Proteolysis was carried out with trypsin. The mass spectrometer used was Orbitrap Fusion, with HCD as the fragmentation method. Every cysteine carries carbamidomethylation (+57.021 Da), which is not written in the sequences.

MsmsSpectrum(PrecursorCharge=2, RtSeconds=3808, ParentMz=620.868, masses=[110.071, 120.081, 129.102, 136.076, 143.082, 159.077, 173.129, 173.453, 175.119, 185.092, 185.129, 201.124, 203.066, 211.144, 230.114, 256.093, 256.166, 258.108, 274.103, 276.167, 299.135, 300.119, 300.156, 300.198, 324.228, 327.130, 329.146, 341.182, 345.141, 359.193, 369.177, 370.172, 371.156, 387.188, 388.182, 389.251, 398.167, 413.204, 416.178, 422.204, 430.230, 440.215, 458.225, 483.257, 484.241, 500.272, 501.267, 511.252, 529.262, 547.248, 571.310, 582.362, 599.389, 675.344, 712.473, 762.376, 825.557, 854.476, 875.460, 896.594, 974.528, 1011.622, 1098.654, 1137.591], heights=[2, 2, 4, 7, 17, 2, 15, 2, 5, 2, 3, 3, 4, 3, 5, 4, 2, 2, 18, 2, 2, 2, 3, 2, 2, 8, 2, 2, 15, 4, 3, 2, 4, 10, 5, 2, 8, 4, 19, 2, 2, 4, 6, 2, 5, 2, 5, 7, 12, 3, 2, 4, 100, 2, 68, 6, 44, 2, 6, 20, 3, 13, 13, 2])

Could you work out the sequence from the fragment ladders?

At charge 2+, a precursor m/z of 620.868 gives a neutral mass of 1239.721 Da.

In the y series, reading runs from the C-terminus and begins at water plus a proton (19.018):
y1 175.119: +156.101 = R
y2 276.167: +101.048 = T
y3 389.251: +113.084 = L/I
y5 599.389: +210.138 = a mass that would fit L/I + P
y6 712.473: +113.084 = L/I
y7 825.557: +113.084 = L/I
y8 896.594: +71.037 = A
y9 1011.622: +115.028 = D
y10 1098.654: +87.032 = S
Step from the final y ion to the whole peptide (MH+): 142.07 = maybe A + A

b ions: N-terminus first, starting mass one proton (1.007):
b2 143.082: +142.075 = maybe A + A
b3 230.114: +87.032 = S
b4 345.141: +115.027 = D
b5 416.178: +71.037 = A
b6 529.262: +113.084 = L/I

The steps fix [142.075 Da]SDALL[210.138 Da]LTR, where a mass stands for residues that they leave open. Mass does not tell L from I, so L stands for either.

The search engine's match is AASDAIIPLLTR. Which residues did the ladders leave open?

Gap 142.075 -> AA (142.074)
Gap 210.138 -> PL (210.137)
The peptide's calculated mass is 1239.719 Da.

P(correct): 0.99
Peak identities: b2+ 143.082, internal-AS 159.077, y1+ 175.119, internal-AI 185.129, internal-SD 203.066, internal-IP 211.144, b3+ 230.114, internal-ASD-H2O 256.093, internal-ASD 274.103, y2+ 276.167, internal-DAI 300.156, internal-IIP 324.228, b4-H2O+ 327.130, b4+ 345.141, internal-SDAI 387.188, a5+ 388.182, y3+ 389.251, b5-H2O+ 398.167, b5+ 416.178, a6+ 501.267, b6-H2O+ 511.252, b6+ 529.262, y5-NH3+ 582.362, y5+ 599.389, y6+ 712.473, y7+ 825.557, y8+ 896.594, y9+ 1011.622, y10+ 1098.654